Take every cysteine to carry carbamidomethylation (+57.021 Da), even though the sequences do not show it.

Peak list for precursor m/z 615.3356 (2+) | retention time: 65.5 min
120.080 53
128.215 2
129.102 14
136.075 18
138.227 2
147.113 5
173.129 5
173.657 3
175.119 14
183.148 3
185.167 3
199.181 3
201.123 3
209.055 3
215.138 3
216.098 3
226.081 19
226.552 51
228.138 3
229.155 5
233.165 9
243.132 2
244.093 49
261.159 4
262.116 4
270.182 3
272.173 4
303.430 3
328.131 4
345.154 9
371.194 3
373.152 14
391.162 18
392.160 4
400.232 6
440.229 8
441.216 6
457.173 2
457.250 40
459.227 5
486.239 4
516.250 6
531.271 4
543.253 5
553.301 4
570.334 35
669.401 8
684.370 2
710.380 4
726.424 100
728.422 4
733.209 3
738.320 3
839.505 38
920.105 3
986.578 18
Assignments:
- 175.12: y1
- 400.23: y3
- 457.25: y4
- 570.33: y5
- 669.40: y6
- 726.42: y7
- 839.51: y8
- 986.58: y9
- 244.09: b2
- 391.16: b3
- 440.23: y4-NH3
- 226.08: b2-H2O
- 373.15: b3-H2O
- 486.24: b4-H2O
- 543.25: b5-H2O
- 216.10: a2
- 233.17: int. FI-CO
- 261.16: int. FI
- 262.12: int. NF
- 270.18: int. IGV
- 120.08: Imm-F
Candidates, best first:
1) ENFIGVIGPQR 0.99
Calculated monoisotopic mass: 1228.6564 Da | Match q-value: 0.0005 | Measured neutral mass: 1228.657 Da | Order not fixed by the main ion series: E1-N2, P9-Q10

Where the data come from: The sample derives from Fervidobacterium changbaicum. Sample conditions: strain: CBS-1; genome: CP026721. The proteins were cleaved with trypsin. Note that the instrument was Orbitrap Exploris 480.